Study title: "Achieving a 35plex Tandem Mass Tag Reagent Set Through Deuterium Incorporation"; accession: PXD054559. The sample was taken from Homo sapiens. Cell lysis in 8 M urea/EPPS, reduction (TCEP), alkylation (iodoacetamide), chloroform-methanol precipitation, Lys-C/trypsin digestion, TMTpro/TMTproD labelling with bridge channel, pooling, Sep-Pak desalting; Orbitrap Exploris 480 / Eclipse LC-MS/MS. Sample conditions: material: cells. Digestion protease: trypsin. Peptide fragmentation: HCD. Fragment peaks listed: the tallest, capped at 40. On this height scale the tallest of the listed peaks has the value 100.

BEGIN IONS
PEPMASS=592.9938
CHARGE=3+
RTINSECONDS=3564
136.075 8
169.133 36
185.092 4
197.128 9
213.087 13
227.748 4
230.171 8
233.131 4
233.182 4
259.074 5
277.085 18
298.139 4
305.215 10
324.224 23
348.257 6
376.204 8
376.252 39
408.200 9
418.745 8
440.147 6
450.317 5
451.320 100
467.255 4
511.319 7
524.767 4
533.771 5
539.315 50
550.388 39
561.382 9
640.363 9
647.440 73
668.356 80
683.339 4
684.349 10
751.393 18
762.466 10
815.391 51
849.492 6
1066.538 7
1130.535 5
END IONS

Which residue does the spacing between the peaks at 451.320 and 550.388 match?
The gap equals 99.068 and corresponds to valine (V), which has a residue mass of 99.068.

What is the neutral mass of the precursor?
In daltons, 1775.960, from (m/z − 1.00728) × 3.

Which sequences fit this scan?
[+304.2071]-AYEM[+15.9949]LSDPVK[+304.2071]
Confidence: 99%
Not ruled out: nothing close

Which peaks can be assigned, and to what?
451.320 = y1 +K[+304.2071]; 550.388 = y2 +V; 647.440 = y3 +P; 324.224 = y3(2+); 762.466 = y4 +D; 849.492 = y5 +S; 376.252 = b1 +[+304.2071]-A; 539.315 = b2 +Y; 668.356 = b3 +E; 815.391 = b4 +M[+15.9949]; 1130.535 = b7 +LSD; 751.393 = b4-64; 1066.538 = b7-64; 348.257 = a1; 511.319 = a2; 640.363 = a3; 169.133 = internal-PV-28; 185.092 = internal-DP-28; 197.128 = internal-PV; 213.087 = internal-DP; 259.074 = internal-EM[+15.9949]-18; 277.085 = internal-EM[+15.9949]; 440.147 = internal-YEM[+15.9949]; 136.075 = immonium Y; 305.215 = tag ion

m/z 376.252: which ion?
m/z 376.252 represents b1, namely the first residue (A), charge 1+.

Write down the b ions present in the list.
b1, b2, b3, b4 and b7.

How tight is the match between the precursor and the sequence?
The error is -1.6 ppm relative to the theoretical m/z of 592.9948.

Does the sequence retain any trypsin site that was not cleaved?
No site was missed.